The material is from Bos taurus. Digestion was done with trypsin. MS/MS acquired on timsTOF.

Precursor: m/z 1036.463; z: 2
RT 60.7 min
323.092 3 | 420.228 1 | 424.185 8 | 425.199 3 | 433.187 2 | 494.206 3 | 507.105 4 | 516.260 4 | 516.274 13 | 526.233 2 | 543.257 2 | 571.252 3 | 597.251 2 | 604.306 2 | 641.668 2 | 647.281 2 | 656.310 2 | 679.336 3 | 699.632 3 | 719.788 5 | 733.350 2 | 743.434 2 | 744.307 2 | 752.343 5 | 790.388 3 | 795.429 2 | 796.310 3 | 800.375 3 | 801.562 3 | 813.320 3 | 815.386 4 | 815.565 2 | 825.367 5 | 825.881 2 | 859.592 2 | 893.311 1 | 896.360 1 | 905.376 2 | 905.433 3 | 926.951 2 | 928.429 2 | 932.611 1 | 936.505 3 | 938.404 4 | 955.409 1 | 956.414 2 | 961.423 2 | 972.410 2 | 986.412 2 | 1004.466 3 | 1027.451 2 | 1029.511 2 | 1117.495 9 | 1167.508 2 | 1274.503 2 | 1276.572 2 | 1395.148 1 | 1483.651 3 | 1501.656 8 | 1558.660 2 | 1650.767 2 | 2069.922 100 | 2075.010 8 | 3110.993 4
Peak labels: y5 at 516.274; y10 at 1117.495; y14 at 1501.656; b3 at 424.185; b4 at 571.252; p-CH4SO++ at 1004.466; y6 at 679.336; y8 at 905.433; y14-H2O at 1483.651; p-H2O++ at 1027.451; b6-CH4SO at 733.350; b5-CH4SO at 604.306; a4 at 543.257; b10 at 1167.508; b8 at 955.409
Proposed sequence: IYM(+15.99)FPEGTPDPEYPGNTK
Reliability: 90%
Modified residues: oxidation on M3 | Elemental formula: C94H134N20O31S | Monoisotopic mass: 2070.9245 Da | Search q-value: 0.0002